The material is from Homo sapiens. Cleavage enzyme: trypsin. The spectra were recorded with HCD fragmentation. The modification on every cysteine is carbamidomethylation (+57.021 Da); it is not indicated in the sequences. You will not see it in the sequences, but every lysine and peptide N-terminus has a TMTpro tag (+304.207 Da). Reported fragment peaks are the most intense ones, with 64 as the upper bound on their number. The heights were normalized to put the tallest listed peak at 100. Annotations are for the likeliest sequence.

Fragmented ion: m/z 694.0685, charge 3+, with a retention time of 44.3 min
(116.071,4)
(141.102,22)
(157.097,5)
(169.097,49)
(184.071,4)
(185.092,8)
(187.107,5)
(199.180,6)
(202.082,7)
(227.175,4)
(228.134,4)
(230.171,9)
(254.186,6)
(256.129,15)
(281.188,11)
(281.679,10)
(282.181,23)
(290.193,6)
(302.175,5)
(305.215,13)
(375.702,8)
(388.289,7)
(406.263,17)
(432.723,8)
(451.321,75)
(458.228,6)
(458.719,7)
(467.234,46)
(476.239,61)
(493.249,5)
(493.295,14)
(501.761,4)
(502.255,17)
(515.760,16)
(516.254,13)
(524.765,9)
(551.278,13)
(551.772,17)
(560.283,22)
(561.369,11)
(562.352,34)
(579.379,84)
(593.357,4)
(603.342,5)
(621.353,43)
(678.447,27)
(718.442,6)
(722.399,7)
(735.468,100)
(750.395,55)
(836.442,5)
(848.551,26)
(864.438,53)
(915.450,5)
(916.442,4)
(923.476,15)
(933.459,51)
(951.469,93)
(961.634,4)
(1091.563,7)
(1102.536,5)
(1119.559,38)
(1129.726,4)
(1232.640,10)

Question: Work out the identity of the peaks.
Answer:
ion	m/z
y1	451.321
y2	579.379
y2²⁺	290.193
y3	678.447
y4	735.468
y5	848.551
y6	961.634
y8	1129.726
b1	406.263
b2	493.295
b3	621.353
b4	750.395
b5	864.438
b6	951.469
b8	1119.559
b9	1232.640
y2-H2O	561.369
y2-NH3	562.352
y2-NH3²⁺	281.679
y4-NH3	718.442
b3-H2O	603.342
b6-H2O	933.459
b8-NH3	1102.536
a3	593.357
a4	722.399
a5	836.442
a6	923.476
a8	1091.563
PA-CO internal	141.102
GV internal	157.097
PA internal	169.097
NS-H2O internal	184.071
SP internal	185.092
LL-CO internal	199.180
NS internal	202.082
LL internal	227.175
VQ internal	228.134
SPA internal	256.129
PAL internal	282.181
tag ion	305.215

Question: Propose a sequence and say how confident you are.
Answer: TSQENSPALLGVQK (very high, 99%)

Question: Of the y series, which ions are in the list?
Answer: y1, y2, y3, y4, y5, y6 and y8.

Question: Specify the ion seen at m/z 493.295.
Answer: Ion: b2. m/z: 493.295. Corresponds to the first 2 residues (TS), charge 1+.

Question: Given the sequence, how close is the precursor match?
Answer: Calculated m/z 694.0680 implies an error of +0.7 ppm.